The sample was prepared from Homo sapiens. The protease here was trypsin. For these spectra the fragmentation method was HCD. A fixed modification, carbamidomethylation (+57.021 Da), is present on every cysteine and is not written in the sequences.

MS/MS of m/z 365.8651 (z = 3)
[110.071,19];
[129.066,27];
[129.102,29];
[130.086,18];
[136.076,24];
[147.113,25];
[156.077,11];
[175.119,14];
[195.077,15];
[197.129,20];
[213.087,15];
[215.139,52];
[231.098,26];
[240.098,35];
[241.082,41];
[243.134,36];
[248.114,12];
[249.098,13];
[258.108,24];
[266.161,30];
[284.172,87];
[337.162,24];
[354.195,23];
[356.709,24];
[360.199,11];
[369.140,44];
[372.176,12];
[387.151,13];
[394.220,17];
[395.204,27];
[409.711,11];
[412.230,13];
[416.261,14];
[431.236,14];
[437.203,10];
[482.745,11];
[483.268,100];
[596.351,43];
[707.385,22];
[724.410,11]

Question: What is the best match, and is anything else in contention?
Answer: LEEQIAQHK, confident

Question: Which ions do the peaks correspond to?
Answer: {"483.268": "y4", "284.172": "y2", "215.139": "a2", "369.140": "internal EEQ-18", "596.351": "y5", "243.134": "b2", "240.098": "internal EQ-18", "266.161": "y2-18", "129.102": "y1-18", "395.204": "y3-17", "147.113": "y1", "258.108": "internal EQ", "337.162": "internal AQH", "354.195": "y6-17^2+", "707.385": "y6-17", "110.071": "imm. H", "130.086": "y1-17", "394.220": "y3-18", "387.151": "internal EEQ", "412.230": "y3", "372.176": "b3", "724.410": "y6", "482.745": "y8-18^2+"}

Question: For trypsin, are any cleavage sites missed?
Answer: Missed sites: 0.

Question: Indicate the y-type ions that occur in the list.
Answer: y1, y2, y3, y4, y5 and y6.

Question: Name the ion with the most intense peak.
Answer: Ion: y4. m/z: 483.268. Corresponds to the last 4 residues (AQHK), charge 1+.

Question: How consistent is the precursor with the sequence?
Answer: Computed m/z 365.8646, giving +1.3 ppm error.